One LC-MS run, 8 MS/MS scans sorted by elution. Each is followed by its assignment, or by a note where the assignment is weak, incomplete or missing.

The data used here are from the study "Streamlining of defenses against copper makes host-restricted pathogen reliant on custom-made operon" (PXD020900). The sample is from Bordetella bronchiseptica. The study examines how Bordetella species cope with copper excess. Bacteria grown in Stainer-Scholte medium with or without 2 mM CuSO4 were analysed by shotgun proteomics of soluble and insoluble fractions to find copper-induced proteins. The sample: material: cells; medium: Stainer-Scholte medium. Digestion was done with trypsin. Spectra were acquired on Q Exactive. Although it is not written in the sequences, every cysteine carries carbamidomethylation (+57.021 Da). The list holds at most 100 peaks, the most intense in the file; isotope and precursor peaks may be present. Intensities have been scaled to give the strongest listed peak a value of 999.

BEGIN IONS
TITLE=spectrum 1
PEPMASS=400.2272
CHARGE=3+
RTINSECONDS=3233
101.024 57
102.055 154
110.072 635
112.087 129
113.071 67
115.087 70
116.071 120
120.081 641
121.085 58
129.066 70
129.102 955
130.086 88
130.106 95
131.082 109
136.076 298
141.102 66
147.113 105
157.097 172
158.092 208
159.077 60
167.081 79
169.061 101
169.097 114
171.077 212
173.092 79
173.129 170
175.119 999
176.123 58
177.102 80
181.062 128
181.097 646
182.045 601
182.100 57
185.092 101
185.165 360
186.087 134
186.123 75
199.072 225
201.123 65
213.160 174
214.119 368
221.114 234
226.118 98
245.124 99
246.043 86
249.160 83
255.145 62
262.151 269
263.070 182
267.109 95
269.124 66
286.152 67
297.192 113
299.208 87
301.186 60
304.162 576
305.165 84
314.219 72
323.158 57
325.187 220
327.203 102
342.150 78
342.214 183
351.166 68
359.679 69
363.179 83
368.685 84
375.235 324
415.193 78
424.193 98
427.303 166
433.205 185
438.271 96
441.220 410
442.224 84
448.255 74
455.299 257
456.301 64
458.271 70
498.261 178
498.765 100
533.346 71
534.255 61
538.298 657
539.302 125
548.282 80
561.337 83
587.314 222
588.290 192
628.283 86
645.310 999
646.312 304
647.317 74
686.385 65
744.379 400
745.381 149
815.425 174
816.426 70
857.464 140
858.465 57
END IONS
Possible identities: {"KGGVLVGFHER": "99%"}
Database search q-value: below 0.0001 | Protein's organism: Bordetella bronchiseptica
Fragment ions: 102.06 = immonium E, 110.07 = immonium H, 112.09 = immonium R-NH3, 113.07 = b3-H2O 2+, 120.08 = immonium F, 121.09 = immonium F 13C, 158.09 = y1-NH3, 169.10 = b2-NH3, 175.12 = y1, 176.12 = y1 13C, 186.12 = b2, 214.12 = internal GGV, 221.11 = y3 2+, 226.12 = b3-NH3, 286.15 = y2-H2O, 297.19 = b7-H2O 2+, 304.16 = y2, 305.17 = y2 13C, 314.22 = a4, 323.16 = y5 2+, 325.19 = b4-NH3, 327.20 = internal GGVL, 342.21 = b4, 424.19 = y3-NH3, 427.30 = a5, 438.27 = b5-NH3, 441.22 = y3, 442.22 = y3 13C, 455.30 = b5, 456.30 = b5 13C, 588.29 = y4, 628.28 = y5-NH3, 645.31 = y5, 646.31 = y5 13C, 647.32 = y5 13C2, 744.38 = y6, 745.38 = y6 13C, 857.46 = y7, 858.47 = y7 13C

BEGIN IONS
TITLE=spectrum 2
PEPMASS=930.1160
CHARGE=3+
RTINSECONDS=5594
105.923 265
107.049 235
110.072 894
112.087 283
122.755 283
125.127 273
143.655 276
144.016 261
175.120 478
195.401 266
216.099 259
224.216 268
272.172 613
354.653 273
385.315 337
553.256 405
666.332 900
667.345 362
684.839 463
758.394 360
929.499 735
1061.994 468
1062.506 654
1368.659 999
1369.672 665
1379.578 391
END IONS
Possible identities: {"WATHGIPATYNAHPHFSAQGKDEPR": "60%"}
Fragment ions: 110.07 = immonium H, 112.09 = immonium R-NH3, 175.12 = y1, 272.17 = y2, 553.26 = b5, 666.33 = b6, 684.84 = y12 2+, 1061.99 = y19 2+, 1368.66 = y12, 1369.67 = y12 13C

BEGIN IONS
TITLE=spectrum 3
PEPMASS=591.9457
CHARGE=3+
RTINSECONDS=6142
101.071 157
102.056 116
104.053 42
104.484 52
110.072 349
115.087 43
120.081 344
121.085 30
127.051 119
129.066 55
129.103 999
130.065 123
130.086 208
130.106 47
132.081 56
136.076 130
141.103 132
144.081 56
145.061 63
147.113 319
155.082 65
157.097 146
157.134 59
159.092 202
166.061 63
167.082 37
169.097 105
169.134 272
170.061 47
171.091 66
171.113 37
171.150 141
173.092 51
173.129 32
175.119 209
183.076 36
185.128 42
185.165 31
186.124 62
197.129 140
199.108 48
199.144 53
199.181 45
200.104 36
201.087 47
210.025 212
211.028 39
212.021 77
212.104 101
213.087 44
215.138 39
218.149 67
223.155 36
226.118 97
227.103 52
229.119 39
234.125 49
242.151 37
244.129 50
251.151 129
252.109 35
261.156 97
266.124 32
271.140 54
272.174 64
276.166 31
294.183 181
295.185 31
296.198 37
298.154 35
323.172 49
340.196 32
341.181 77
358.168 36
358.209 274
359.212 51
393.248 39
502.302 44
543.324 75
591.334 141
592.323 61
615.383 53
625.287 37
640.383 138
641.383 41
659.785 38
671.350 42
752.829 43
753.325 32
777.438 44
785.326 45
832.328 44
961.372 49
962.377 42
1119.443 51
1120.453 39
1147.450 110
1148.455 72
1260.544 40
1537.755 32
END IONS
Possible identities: {"GVIWEGRDENMEPNK": "99%"}
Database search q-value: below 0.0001 | Protein's organism: Bordetella bronchiseptica
Fragment ions: 102.06 = immonium E, 104.05 = immonium M, 129.10 = a2, 130.09 = y1-NH3, 130.11 = a2 13C, 147.11 = y1, 157.10 = b2, 159.09 = immonium W, 244.13 = y4 2+, 261.16 = y2, 340.20 = y3-H2O, 341.18 = y3-NH3, 358.21 = y3, 359.21 = y3 13C, 659.79 = y11 2+, 752.83 = y12 2+, 753.33 = y12 2+ 13C

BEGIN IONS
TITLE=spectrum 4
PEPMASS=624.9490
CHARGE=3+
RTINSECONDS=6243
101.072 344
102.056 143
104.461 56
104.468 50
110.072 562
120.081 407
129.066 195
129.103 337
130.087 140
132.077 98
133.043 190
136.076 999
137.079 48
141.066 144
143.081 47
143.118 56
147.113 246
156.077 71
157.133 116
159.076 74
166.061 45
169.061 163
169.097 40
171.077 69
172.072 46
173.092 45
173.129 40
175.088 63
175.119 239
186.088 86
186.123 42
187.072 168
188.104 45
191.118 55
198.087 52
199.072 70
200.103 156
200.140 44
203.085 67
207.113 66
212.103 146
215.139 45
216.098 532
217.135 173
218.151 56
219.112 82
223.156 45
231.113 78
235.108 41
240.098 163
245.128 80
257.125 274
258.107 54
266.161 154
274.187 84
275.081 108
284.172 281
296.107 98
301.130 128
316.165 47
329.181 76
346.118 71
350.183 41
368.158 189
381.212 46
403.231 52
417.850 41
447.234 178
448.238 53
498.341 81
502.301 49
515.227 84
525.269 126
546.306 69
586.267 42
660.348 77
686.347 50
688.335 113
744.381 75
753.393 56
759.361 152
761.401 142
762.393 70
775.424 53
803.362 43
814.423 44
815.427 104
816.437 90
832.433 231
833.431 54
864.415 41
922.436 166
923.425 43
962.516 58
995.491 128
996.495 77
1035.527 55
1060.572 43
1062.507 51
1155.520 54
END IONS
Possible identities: {"EGAQFANCYATNVYHK": "99%"}
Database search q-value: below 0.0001 | Protein's organism: Bordetella bronchiseptica
Fragment ions: 101.07 = immonium Q, 102.06 = a1, 110.07 = immonium H, 120.08 = immonium F, 129.07 = internal GA, 129.10 = y1-H2O, 130.09 = y1-NH3, 133.04 = immonium C(cam), 136.08 = immonium Y, 137.08 = immonium Y 13C, 147.11 = y1, 159.08 = a2, 169.06 = b2-H2O, 173.09 = internal AT, 186.09 = internal AN, 187.07 = b2, 188.10 = internal TN-CO, 191.12 = internal FA-CO, 198.09 = internal TN-H2O, 200.10 = internal AQ, 207.11 = internal YA-CO, 216.10 = internal TN, 219.11 = internal FA, 235.11 = internal YA, 240.10 = b3-H2O, 257.13 = internal GAQ, 258.11 = b3, 266.16 = y2-H2O, 275.08 = internal NC, 284.17 = y2, 301.13 = internal YH, 346.12 = internal ANC, 368.16 = b4-H2O, 447.23 = y3, 448.24 = y3 13C, 515.23 = b5-H2O, 546.31 = y4, 586.27 = b6-H2O, 660.35 = y5, 744.38 = y6-NH3, 761.40 = y6, 814.42 = y7-H2O, 832.43 = y7, 833.43 = y7 13C, 995.49 = y8, 996.50 = y8 13C, 1155.52 = y9

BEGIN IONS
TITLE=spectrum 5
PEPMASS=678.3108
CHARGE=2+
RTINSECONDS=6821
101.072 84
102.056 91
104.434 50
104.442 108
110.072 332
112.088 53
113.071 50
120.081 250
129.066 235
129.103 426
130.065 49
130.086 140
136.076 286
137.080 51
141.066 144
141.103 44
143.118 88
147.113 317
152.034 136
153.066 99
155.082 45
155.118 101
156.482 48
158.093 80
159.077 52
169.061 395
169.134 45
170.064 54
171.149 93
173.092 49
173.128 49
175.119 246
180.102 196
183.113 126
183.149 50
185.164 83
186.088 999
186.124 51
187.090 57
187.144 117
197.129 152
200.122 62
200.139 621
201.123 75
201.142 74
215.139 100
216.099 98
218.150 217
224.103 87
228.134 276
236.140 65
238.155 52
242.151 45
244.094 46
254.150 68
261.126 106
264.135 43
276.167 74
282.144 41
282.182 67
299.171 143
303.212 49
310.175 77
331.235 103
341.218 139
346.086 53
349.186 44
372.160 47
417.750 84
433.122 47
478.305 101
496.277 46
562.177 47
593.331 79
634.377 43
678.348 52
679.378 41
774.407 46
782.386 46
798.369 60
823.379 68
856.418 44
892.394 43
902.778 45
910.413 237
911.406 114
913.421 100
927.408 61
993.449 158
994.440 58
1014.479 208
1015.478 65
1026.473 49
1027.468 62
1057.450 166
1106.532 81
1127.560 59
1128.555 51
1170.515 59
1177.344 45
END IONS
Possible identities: {"GQIM[Oxidation]SDDDFLAK": "99%"}
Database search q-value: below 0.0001 | Protein's organism: Bordetella bronchiseptica
Fragment ions: 101.07 = immonium Q, 120.08 = immonium F, 129.10 = y1-H2O, 130.09 = y1-NH3, 147.11 = y1, 158.09 = a2, 169.06 = b2-NH3, 170.06 = b2-NH3 13C, 186.09 = b2, 187.09 = b2 13C, 200.14 = y2-H2O, 201.12 = y2-NH3, 201.14 = y2-H2O 13C, 218.15 = y2, 282.14 = b3-NH3, 299.17 = b3, 331.24 = y3, 346.09 = internal DDD, 433.12 = internal SDDD, 478.31 = y4, 593.33 = y5, 823.38 = y7, 892.39 = y8-H2O, 910.41 = y8, 993.45 = y9-CH4SO, 1057.45 = y9, 1106.53 = y10-CH4SO

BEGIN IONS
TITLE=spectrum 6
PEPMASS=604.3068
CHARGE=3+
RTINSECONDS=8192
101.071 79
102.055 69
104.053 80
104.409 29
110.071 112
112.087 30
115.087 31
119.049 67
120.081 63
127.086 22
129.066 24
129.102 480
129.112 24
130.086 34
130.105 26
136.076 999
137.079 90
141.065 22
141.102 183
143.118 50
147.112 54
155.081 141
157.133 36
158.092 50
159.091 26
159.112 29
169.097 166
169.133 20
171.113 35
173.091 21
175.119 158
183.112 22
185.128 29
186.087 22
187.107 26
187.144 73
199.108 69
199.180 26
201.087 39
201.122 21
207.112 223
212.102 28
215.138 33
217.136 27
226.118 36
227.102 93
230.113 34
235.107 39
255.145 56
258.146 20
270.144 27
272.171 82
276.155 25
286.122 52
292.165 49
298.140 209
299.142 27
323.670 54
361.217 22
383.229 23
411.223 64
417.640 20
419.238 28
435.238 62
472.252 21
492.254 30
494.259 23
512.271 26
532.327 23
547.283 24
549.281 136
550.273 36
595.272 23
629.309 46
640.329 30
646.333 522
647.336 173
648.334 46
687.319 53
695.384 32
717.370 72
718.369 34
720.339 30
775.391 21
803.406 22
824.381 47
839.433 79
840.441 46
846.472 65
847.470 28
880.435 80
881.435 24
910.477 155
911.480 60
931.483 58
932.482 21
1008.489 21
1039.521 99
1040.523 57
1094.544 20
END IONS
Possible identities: {"YKPAELTQYAPGMSVR": "90%"}
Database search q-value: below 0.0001 | Protein's organism: Bordetella bronchiseptica
Fragment ions: 101.07 = immonium Q, 102.06 = immonium E, 104.05 = immonium M, 112.09 = immonium R-NH3, 129.11 = immonium R, 136.08 = immonium Y, 137.08 = immonium Y 13C, 158.09 = y1-NH3, 175.12 = y1, 226.12 = internal APG, 286.12 = internal PGM, 292.17 = b2, 298.14 = internal PAE, 299.14 = internal PAE 13C, 323.67 = y6 2+, 361.22 = y3, 411.22 = internal PAEL, 492.25 = y4, 512.27 = internal PAELT, 549.28 = y5, 629.31 = y6-NH3, 640.33 = internal PAELTQ, 646.33 = y6, 647.34 = y6 13C, 648.33 = y6 13C2, 717.37 = y7, 718.37 = y7 13C, 880.44 = y8, 881.44 = y8 13C, 931.48 = b8, 932.48 = b8 13C, 1008.49 = y9, 1094.54 = b9

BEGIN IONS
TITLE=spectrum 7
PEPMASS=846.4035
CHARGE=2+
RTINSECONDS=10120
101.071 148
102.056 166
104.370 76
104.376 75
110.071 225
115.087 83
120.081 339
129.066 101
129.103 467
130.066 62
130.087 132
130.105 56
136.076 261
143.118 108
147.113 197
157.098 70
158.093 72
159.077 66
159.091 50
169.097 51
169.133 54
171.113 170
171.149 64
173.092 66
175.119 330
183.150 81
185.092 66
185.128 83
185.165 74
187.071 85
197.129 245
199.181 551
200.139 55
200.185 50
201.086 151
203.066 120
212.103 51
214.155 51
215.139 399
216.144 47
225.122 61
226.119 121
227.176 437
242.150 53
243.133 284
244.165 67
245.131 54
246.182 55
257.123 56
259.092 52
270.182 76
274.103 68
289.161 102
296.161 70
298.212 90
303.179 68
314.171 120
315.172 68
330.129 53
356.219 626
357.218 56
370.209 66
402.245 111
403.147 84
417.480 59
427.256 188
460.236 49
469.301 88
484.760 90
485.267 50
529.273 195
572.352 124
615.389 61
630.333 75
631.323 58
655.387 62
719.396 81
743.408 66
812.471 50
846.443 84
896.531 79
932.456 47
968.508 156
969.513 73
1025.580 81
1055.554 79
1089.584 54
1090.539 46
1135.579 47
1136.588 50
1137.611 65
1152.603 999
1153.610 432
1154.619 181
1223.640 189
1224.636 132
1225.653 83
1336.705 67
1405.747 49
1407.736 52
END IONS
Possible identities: {"SDAEEAEQLM[Oxidation]GILNR": "90%"}
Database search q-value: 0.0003 | Protein's organism: Bordetella bronchiseptica
Fragment ions: 101.07 = immonium Q, 102.06 = immonium E, 158.09 = y1-NH3, 175.12 = y1, 203.07 = b2, 274.10 = b3, 289.16 = y2, 402.25 = y3, 403.15 = b4, 572.35 = y5, 655.39 = y6-CH4SO, 719.40 = y6, 896.53 = y8-CH4SO, 1025.58 = y9-CH4SO, 1089.58 = y9, 1225.65 = y11-CH4SO

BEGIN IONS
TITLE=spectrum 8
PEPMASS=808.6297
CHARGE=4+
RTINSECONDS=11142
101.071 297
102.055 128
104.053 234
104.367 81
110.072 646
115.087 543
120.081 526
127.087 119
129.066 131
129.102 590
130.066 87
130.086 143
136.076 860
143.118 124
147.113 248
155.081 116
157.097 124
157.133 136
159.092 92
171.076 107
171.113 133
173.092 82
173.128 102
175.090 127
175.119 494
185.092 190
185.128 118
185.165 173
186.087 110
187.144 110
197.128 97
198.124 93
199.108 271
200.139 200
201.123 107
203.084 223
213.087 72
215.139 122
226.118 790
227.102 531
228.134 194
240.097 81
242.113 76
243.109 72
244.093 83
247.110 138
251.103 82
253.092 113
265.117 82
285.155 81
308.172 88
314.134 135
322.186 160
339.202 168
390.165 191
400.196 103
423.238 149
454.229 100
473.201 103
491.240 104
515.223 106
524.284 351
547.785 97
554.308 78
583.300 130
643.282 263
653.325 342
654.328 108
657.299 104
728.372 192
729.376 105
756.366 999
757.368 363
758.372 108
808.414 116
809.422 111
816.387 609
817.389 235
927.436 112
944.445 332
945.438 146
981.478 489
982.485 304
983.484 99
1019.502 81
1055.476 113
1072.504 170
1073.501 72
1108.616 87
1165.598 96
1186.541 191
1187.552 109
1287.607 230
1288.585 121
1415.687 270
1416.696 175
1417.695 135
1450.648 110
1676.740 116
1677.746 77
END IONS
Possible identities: {"VYHDAGLPQIAMATSPEYTNQQYETTFR": "99%"}
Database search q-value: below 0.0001 | Protein's organism: Bordetella bronchiseptica
Fragment ions: 101.07 = immonium Q, 102.06 = immonium E, 104.05 = immonium M, 110.07 = immonium H, 120.08 = immonium F, 129.07 = internal AG, 136.08 = immonium Y, 143.12 = internal GL-CO, 155.08 = internal AT-H2O, 157.10 = internal SP-CO, 157.13 = internal IA-CO, 171.11 = internal GL, 173.09 = internal AT, 175.09 = internal AM-CO, 175.12 = y1, 185.09 = internal SP, 185.13 = internal IA, 198.12 = internal PQ-CO, 199.11 = internal PE-CO, 203.08 = internal AM, 226.12 = internal PQ, 227.10 = internal PE, 243.11 = internal NQ, 244.09 = internal DAG, 253.09 = internal HD, 265.12 = internal YT, 314.13 = internal SPE, 322.19 = y2, 339.20 = internal LPQ, 390.17 = internal PEY, 400.20 = b3, 423.24 = y3, 491.24 = b9 2+, 515.22 = b4, 524.28 = y4, 547.79 = b10 2+, 583.30 = b11 2+, 643.28 = b6, 653.33 = y5, 654.33 = y5 13C, 728.37 = a7, 729.38 = a7 13C, 756.37 = b7, 757.37 = b7 13C, 758.37 = b7 13C2, 816.39 = y6, 817.39 = y6 13C, 944.45 = y7, 981.48 = b9, 982.49 = b9 13C, 983.48 = b9 13C2, 1055.48 = y8-NH3, 1072.50 = y8, 1073.50 = y8 13C, 1165.60 = b11, 1186.54 = y9, 1187.55 = y9 13C, 1287.61 = y10, 1450.65 = y11, 1676.74 = y13, 1677.75 = y13 13C